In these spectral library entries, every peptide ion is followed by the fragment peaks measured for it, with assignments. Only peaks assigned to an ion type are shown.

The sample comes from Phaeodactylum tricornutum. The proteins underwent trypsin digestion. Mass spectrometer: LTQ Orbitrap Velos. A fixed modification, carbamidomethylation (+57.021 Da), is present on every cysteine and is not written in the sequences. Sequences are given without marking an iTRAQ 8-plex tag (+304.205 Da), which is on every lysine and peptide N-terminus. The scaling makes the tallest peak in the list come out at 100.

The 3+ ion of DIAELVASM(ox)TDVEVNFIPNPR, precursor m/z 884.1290
[102.055, 2%] [E immonium] [175.119, 4%] [y1] [229.117, 4%] [int(VE)] [235.074, 7%] [int(SM(ox))]
[249.092, 2%] [int(M(ox)T)] [255.145, 7%] [y2-NH3] [272.172, 17%] [y2] [344.142, 2%] [int(DVE)]
[364.119, 4%] [int(M(ox)TD)] [369.185, 3%] [y3-NH3] [420.236, 14%] [b1] [445.196, 2%] [int(TDVE)]
[451.150, 9%] [int(SM(ox)TD)] [466.240, 7%] [y4-NH3] [483.267, 100%] [y4] [533.317, 13%] [b2]
[596.351, 23%] [y5] [604.355, 11%] [b3] [705.403, 3%] [a4] [733.400, 46%] [b4]
[743.419, 14%] [y6] [840.448, 2%] [y7-NH3] [846.483, 67%] [b5] [857.463, 40%] [y7]
[945.552, 56%] [b6] [956.530, 28%] [y8] [1016.590, 38%] [b7] [1068.559, 3%] [y9-NH3]
[1085.575, 39%] [y9] [1103.617, 11%] [b8] [1184.650, 13%] [y10] [1250.662, 5%] [b9]
[1299.668, 6%] [y11] [1400.725, 10%] [y12] [1466.738, 5%] [b11] [1705.836, 2%] [y15]
Probability correct: 99%

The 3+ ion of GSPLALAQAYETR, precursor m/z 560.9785
[101.071, 7%] [Q immonium] [136.076, 8%] [Y immonium] [157.133, 8%] [int(LA-CO)] [158.092, 3%] [y1-NH3]
[175.119, 9%] [y1] [185.128, 7%] [int(LA)] [200.103, 12%] [int(AQ)] [207.112, 2%] [int(AY-CO)]
[211.143, 3%] [int(PL)] [235.107, 1%] [int(AY)] [258.156, 20%] [y2-H2O] [259.143, 3%] [y2-NH3]
[271.140, 4%] [int(AQA)] [276.167, 19%] [y2] [282.182, 3%] [int(PLA)] [313.189, 2%] [int(LAQ)]
[362.230, 6%] [b1] [375.182, 8%] [y6-H2O²⁺] [387.199, 3%] [y3-H2O] [405.208, 8%] [y3]
[421.269, 4%] [a2] [431.252, 24%] [b2-H2O] [449.262, 53%] [b2] [528.300, 2%] [b3-H2O]
[550.257, 2%] [y4-H2O] [551.248, 2%] [y4-NH3] [568.271, 29%] [y4] [621.295, 2%] [y5-H2O]
[622.274, 2%] [y5-NH3] [631.403, 9%] [a4] [639.309, 43%] [y5] [659.400, 58%] [b4]
[702.442, 8%] [a5] [730.436, 100%] [b5] [749.353, 7%] [y6-H2O] [750.342, 12%] [y6-NH3]
[767.366, 52%] [y6] [815.525, 2%] [a6] [820.391, 3%] [y7-H2O] [821.377, 6%] [y7-NH3]
[838.404, 50%] [y7] [843.520, 17%] [b6] [914.559, 7%] [b7] [934.457, 2%] [y8-NH3]
[951.489, 22%] [y8] [1022.528, 16%] [y9]
Probability correct: 99%

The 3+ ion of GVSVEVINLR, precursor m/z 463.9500
[102.055, 15%] [E immonium] [159.113, 14%] [int(VS-CO)] [175.119, 6%] [y1] [185.165, 3%] [int(VI-CO)]
[187.108, 9%] [int(VS)] [201.124, 6%] [int(VE-CO)] [211.108, 2%] [int(VE-H2O)] [213.159, 1%] [int(VI)]
[228.134, 3%] [int(IN)] [229.118, 11%] [int(VE)] [258.169, 8%] [y4²⁺] [288.203, 6%] [y2]
[305.211, 3%] [cleaved tag] [307.702, 6%] [y5²⁺] [316.150, 6%] [int(SVE)] [328.187, 1%] [int(VEV)]
[362.232, 21%] [b1] [372.227, 2%] [y6²⁺] [385.217, 3%] [y3-NH3] [402.246, 34%] [y3]
[421.756, 3%] [y7²⁺] [433.305, 8%] [a2] [457.947, 1%] [precursor-H2O³⁺] [461.299, 43%] [b2]
[498.306, 3%] [y4-NH3] [515.330, 88%] [y4] [520.333, 2%] [a3] [530.321, 49%] [b3-H2O]
[548.331, 64%] [b3] [597.374, 2%] [y5-NH3] [614.398, 80%] [y5] [629.390, 9%] [b4-H2O]
[647.399, 36%] [b4] [725.427, 11%] [y6-H2O] [743.441, 100%] [y6] [776.442, 50%] [b5]
[842.510, 11%] [y7] [875.511, 17%] [b6] [911.522, 1%] [y8-H2O] [929.543, 6%] [y8]
Probability correct: 99%

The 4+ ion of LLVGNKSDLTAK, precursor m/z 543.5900
[145.097, 6%] [int(TA-CO)] [157.097, 3%] [int(VG)] [173.092, 5%] [int(TA)] [215.140, 3%] [int(LT)]
[261.680, 10%] [y2²⁺] [305.209, 20%] [cleaved tag] [312.206, 5%] [y3²⁺] [418.294, 59%] [b1]
[451.315, 78%] [y1] [503.378, 3%] [a2] [522.352, 80%] [y2] [531.377, 100%] [b2]
[539.087, 15%] [precursor-H2O⁴⁺] [539.340, 8%] [precursor-NH3⁴⁺] [617.407, 26%] [b6²⁺] [623.398, 58%] [y3]
[630.446, 18%] [b3] [660.924, 11%] [b7²⁺] [676.925, 3%] [y7-H2O²⁺] [687.467, 8%] [b4]
[691.404, 4%] [int(GNKS)] [709.922, 5%] [b8-NH3²⁺] [718.437, 95%] [b8²⁺] [736.485, 14%] [y4]
[742.942, 9%] [y8²⁺] [762.455, 7%] [y9-H2O²⁺] [771.456, 27%] [y9²⁺] [774.979, 27%] [b9²⁺]
[801.518, 4%] [b5] [816.494, 9%] [b10-H2O²⁺] [820.994, 9%] [y10²⁺] [825.497, 7%] [b10²⁺]
[825.999, 7%] [b10²⁺ isotope] [851.507, 9%] [y5] [920.524, 5%] [y6-H2O] [938.537, 11%] [y6]
Probability correct: 99%

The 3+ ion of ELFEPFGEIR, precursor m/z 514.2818
[102.055, 23%] [E immonium] [175.119, 15%] [y1] [217.134, 14%] [int(PF-CO)] [233.164, 2%] [int(LF-CO)]
[245.129, 5%] [int(PF)] [261.160, 2%] [int(LF)] [271.177, 4%] [y2-NH3] [277.118, 8%] [int(FE)]
[288.203, 23%] [y2] [305.210, 6%] [cleaved tag] [334.140, 3%] [int(FGE)] [359.698, 28%] [y6²⁺]
[406.257, 4%] [a1] [417.247, 2%] [y3] [431.192, 7%] [int(EPFG)] [434.253, 68%] [b1]
[457.238, 2%] [y4-NH3] [474.267, 36%] [y4] [519.342, 10%] [a2] [544.276, 2%] [int(PFGEI)]
[547.337, 79%] [b2] [604.307, 3%] [y5-NH3] [621.336, 48%] [y5] [666.411, 12%] [a3]
[694.405, 39%] [b3] [700.379, 2%] [y6-H2O] [701.361, 5%] [y6-NH3] [718.388, 100%] [y6]
[795.456, 5%] [a4] [823.449, 19%] [b4] [829.423, 10%] [y7-H2O] [847.428, 11%] [y7]
[994.502, 3%] [y8]
Probability correct: 99%